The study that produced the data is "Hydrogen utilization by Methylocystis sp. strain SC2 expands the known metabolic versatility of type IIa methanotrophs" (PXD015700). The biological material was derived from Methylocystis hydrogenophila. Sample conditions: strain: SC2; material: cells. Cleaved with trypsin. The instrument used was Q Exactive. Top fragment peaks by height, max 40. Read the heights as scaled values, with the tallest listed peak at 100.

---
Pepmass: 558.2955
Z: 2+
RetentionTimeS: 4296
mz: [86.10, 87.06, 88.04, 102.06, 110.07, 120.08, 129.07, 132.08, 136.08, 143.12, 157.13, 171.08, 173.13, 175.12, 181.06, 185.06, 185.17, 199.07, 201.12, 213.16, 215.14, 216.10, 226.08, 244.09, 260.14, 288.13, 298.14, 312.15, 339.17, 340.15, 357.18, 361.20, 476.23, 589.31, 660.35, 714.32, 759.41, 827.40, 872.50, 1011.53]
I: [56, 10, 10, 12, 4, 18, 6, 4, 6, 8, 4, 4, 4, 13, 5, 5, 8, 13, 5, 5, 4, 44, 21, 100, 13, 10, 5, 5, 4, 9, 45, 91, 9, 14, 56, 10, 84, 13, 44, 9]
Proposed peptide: NEIVAIDWR
Conf.: near certain, 99%
Other possibilities: none
Formula: C50H78N14O15
Mass error: -0.6 ppm
Intensity explained: 80%
Backbone bonds with an ion: 7 of 8
Assignments: 244.09 is b2; 361.20 is y2; 759.41 is y6; 86.10 is imm. L/I; 660.35 is y5; 357.18 is b3; 216.10 is a2; 872.50 is y7; 226.08 is b2-H2O; 589.31 is y4; 175.12 is y1; 102.06 is imm. E; 87.06 is a1; 88.04 is imm. D; 476.23 is y3; 340.15 is b3-NH3; 185.17 is internal IV-CO; 213.16 is internal IV; 339.17 is b3-H2O